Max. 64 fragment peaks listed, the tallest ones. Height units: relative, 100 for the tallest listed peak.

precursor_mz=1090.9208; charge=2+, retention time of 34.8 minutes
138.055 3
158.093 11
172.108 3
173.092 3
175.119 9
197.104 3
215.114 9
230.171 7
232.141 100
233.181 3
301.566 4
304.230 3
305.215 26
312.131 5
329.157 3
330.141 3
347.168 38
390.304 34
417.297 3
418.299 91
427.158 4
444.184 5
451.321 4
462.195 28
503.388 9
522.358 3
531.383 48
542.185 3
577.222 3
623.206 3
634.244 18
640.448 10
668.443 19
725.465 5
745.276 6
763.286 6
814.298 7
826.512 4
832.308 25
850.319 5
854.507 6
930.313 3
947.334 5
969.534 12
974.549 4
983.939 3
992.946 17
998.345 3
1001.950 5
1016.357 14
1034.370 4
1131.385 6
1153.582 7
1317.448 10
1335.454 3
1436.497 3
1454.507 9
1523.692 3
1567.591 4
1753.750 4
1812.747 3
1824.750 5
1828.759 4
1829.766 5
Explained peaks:
y1-NH3	158.09
y1	175.12
y2-NH3	215.11
y2	232.14
intact tag	305.22
y3-H2O	329.16
y3-NH3	330.14
y3	347.17
a1	390.30
b1	418.30
y4-H2O	444.18
y4	462.20
a2	503.39
b2	531.38
y5	577.22
y6	634.24
a3	640.45
b3	668.44
b4	725.47
y7-H2O	745.28
y7	763.29
a5	826.51
y8-H3PO4	832.31
b5	854.51
y9-H3PO4	947.33
b6	969.53
b8-H3PO4	1153.58
Sequence: (tmtpro)-LIHGEDS(ph)DS(ph)EGDDDGR
Reliability: confident, 99%
Alternatives: none
Formula: C74[13C]7H128N22[15N]2O42P2
Monoisotopic mass: 2179.8269 Da
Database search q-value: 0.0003
Species: Mus musculus

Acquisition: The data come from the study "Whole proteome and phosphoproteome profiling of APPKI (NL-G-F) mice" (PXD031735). Source organism: Mus musculus. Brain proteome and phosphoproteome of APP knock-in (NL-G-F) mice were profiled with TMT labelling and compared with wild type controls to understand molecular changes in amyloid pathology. Sample details: material: brain. Digested with trypsin. Which instrument and fragmentation? Q Exactive HF and HCD.